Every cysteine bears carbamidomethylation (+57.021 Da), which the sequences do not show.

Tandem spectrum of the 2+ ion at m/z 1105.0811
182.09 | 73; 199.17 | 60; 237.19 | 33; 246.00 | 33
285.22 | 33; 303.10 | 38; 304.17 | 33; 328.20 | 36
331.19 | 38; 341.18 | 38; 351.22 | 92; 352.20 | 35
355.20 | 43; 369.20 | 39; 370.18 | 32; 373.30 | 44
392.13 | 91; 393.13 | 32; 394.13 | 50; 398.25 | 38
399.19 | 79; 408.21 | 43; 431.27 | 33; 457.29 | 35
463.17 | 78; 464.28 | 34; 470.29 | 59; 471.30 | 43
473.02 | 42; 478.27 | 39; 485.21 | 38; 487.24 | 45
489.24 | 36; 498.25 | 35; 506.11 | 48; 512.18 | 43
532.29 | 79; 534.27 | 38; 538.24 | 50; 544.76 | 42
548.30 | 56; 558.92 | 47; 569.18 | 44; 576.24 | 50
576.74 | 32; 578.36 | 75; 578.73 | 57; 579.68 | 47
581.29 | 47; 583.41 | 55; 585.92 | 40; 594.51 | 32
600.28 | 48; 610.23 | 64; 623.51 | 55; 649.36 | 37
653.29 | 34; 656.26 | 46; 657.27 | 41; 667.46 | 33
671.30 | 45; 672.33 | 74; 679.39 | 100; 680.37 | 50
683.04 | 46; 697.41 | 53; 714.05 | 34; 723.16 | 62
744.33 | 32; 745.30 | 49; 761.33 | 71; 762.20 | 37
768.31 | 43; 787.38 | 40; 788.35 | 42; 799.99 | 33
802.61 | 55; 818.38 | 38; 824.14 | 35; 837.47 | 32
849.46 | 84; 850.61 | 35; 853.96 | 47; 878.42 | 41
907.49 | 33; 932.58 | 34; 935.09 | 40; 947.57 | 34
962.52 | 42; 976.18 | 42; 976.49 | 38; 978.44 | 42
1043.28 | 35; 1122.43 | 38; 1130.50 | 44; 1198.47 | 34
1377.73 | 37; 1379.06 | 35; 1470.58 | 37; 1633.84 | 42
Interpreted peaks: y3 303.10, y4 431.27, y5 532.29, y6 679.39, y8 849.46, y9 962.52, y10 1122.43, y13 1377.73, y16 1633.84, y18^2+ 947.57, b4 463.17, b5 576.24, b7 761.33, y3-H2O 285.22, b7-NH3 744.33, y6 isotope 680.37, b7 isotope 762.20, y8 isotope 850.61
Possible sequences:
1. APFM(+15.99)IANALAACLAVFTQGVK | fairly confident
Formula: C100H161N25O27S2; Calculated mass: 2208.1435 Da; Bonds covered: 12 of 20; Protein: Cyanophycin synthetase (Tery_1965, Q113V7); Species: Trichodesmium erythraeum; Measured neutral mass: 2208.148 Da; Stretches of unproven order: A1-F3, A6-N7, L9-A11, A14-V15, G19-K21

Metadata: Sample: Trichodesmium erythraeum IMS101. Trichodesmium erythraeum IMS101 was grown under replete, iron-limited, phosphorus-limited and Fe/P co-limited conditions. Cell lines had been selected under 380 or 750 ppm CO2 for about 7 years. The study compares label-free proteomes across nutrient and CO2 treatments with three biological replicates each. The proteins underwent trypsin digestion. Data acquired on Orbitrap Fusion. The fragment scans are low resolution (about ±0.5 m/z).